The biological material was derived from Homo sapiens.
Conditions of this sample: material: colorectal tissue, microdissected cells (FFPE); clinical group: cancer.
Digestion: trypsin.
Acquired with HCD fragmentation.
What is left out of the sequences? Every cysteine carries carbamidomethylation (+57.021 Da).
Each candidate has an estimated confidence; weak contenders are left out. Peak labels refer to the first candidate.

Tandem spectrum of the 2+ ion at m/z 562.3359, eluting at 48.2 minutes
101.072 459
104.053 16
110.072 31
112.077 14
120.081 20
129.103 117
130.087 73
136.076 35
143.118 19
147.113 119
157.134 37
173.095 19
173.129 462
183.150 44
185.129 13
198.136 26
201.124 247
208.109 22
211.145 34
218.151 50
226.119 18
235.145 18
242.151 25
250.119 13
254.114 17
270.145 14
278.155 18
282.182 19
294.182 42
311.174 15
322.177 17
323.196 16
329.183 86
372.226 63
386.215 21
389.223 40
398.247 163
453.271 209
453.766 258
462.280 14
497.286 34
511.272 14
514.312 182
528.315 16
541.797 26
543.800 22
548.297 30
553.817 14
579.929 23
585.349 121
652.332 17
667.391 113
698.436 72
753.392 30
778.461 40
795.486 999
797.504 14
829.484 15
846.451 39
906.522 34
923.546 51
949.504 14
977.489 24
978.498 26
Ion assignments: 147.113: y1 +K, 514.312: y4 +PRN, 585.349: y5 +A, 698.436: y6 +L, 795.486: y7 +P, 398.247: y7++, 923.546: y8 +Q, 462.280: y8++, 201.124: b2 +SL, 329.183: b3 +Q, 129.103: y1-H2O, 130.087: y1-NH3, 497.286: y4-NH3, 778.461: y7-NH3, 906.522: y8-NH3, 453.766: y8-NH3++, 311.174: b3-H2O, 173.129: a2, 553.817: prec-NH3++, 157.134: internal-LA-CO, 183.150: internal-PL-CO, 185.129: internal-LA, 211.145: internal-PL, 226.119: internal-QP, 242.151: internal-LQ, 282.182: internal-PLA, 101.072: immonium Q
Top candidate: SLQPLAPRNK - very high
Mods: none
Elemental formula: C49H86N16O14
Calculated monoisotopic mass: 1122.6509 Da
Share of listed intensity explained: 76%
Cleavages seen: 6 of 9
Protein match: Major vault protein (MVP, Q14764)
Residues: 445-454
Organism: Homo sapiens
Observed mass: 1122.657 Da
Residues the ladder does not order: S1-L2, P7-N9